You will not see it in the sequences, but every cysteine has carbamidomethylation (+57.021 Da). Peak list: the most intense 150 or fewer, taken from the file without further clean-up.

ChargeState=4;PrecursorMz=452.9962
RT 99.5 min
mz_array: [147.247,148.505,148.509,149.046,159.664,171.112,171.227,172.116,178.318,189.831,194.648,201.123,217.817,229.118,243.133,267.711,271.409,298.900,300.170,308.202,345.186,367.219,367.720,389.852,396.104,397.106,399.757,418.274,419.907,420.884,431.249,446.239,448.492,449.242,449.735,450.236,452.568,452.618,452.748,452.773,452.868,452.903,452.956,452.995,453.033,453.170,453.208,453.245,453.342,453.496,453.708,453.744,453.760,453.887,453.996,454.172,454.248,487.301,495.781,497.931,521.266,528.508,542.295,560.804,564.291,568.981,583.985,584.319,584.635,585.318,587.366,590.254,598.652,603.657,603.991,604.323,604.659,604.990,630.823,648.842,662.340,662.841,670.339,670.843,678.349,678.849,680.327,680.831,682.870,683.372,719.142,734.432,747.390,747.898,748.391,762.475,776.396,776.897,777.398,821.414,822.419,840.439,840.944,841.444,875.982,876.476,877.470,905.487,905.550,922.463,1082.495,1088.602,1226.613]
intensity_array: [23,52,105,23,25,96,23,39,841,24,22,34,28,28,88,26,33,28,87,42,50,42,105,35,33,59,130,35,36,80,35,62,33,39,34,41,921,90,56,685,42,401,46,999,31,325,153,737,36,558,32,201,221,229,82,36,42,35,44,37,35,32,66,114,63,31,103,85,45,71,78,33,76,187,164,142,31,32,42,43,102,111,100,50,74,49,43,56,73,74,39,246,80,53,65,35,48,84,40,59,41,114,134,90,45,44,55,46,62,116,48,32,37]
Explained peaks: y3^2+ = 194.648, b2 = 300.170, z5^2+ = 308.202, c3 = 446.239, parent-H2O^4+ = 448.492, parent^4+ = 452.995, z4 = 487.301, b4 = 542.295, y9^2+ = 560.804, parent^3+ = 603.657, parent^3+ isotope = 603.991, parent^3+ 2nd isotope = 604.323, parent^3+ 3rd isotope = 604.659, c10^2+ = 662.340, c10^2+ isotope = 662.841, z11^2+ = 682.870, z11^2+ isotope = 683.372, z12^2+ = 747.390, z12^2+ isotope = 747.898, c12^2+ = 776.396, c12^2+ isotope = 776.897, c12^2+ 2nd isotope = 777.398, c6 = 821.414, c6 isotope = 822.419, c13^2+ = 840.439, c13^2+ isotope = 840.944, c13^2+ 2nd isotope = 841.444, c7 = 922.463, c8 = 1082.495
Candidates, best first:
  LWELFDTCIKDIKK (99%)
Elemental formula: C84H133N19O23S
Intensity explained: 26%
Cleavages seen: 12 of 13
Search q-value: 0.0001
Neutral mass: 1807.956 Da

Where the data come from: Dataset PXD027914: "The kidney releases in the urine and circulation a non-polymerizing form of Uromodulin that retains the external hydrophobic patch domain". Sample details: organism: Homo sapiens; method: Orbitrap Fusion Lumos, trypsin digest, EThcD. Digested with trypsin. Peptides were fragmented with EThcD.